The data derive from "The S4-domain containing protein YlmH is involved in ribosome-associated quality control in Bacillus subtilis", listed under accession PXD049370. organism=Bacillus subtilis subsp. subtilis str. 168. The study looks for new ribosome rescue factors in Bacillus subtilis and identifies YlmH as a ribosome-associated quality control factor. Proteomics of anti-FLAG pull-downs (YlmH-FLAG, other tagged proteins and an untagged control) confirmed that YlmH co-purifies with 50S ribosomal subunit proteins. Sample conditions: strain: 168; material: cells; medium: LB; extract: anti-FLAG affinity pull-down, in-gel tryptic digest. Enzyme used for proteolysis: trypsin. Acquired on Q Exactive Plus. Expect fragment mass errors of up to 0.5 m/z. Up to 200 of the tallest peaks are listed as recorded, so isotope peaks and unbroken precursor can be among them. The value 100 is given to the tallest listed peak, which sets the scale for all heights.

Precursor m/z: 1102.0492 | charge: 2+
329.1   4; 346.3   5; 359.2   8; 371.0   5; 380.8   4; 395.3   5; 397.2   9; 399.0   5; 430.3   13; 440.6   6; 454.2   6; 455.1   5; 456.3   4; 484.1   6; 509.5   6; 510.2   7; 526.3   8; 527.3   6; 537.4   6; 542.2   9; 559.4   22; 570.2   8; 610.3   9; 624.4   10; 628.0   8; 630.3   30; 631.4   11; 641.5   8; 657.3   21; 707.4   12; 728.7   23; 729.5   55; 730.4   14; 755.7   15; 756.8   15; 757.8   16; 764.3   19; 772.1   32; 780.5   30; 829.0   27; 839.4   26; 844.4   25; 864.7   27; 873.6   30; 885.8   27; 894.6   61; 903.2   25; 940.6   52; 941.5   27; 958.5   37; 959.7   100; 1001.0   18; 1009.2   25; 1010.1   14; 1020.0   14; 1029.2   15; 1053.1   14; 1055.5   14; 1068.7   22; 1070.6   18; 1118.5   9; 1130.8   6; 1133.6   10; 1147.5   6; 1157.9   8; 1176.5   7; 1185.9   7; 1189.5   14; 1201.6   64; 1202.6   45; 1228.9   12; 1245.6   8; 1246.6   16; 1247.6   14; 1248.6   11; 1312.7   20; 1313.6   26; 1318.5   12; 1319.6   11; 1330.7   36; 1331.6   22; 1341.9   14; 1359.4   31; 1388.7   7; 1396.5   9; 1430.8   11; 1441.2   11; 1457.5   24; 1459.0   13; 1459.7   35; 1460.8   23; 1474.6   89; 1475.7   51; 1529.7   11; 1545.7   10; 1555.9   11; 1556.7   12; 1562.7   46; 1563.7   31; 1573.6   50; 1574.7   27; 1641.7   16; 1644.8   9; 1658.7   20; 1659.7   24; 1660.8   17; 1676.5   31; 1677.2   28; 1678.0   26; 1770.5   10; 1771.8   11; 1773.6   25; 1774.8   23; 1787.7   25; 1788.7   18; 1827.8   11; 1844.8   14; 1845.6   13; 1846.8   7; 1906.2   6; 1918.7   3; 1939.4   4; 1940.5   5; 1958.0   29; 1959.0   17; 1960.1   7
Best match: VSVLQNCEEDKNDVAEALVK
ID confidence: 99%
Modified residues: none
Monoisotopic mass: 2202.0838 Da
Precursor error: +0.0 ppm
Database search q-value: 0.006
Species: Bacillus subtilis
Precursor neutral mass: 2202.084 Da
Stretches of unproven order: V1-S2, D10-K11
Interpreted peaks:
y3: 359.2
y4: 430.3
b5-H2O: 509.5
b5-NH3: 510.2
y5: 559.4
b6-NH3: 624.4
y6: 630.3
y6 isotope: 631.4
b6: 641.5
y7: 729.5
y7 isotope: 730.4
y8: 844.4
b8: 873.6
y16 2+: 903.2
y9-H2O: 940.6
y9-H2O isotope: 941.5
y9: 958.5
y17 2+: 959.7
y18 2+: 1009.2
b19 2+: 1029.2
y10-H2O: 1068.7
y11: 1201.6
y11 isotope: 1202.6
b11: 1245.6
y12-H2O: 1312.7
y12-NH3: 1313.6
y12: 1330.7
y12 isotope: 1331.6
b13-NH3: 1457.5
y13: 1459.7
y13 isotope: 1460.8
b13: 1474.6
b13 isotope: 1475.7
y14-NH3 or a14: 1545.7
b14-NH3: 1556.7
y14: 1562.7
y14 isotope: 1563.7
b14: 1573.6
b14 isotope: 1574.7
b15: 1644.8
y15-H2O: 1658.7
y15-NH3: 1659.7
y15-NH3 isotope: 1660.8
y15: 1676.5
b16: 1773.6
b16 isotope: 1774.8
b17-NH3: 1827.8
b17: 1844.8
b17 isotope: 1845.6
b18: 1958.0
b18 isotope: 1959.0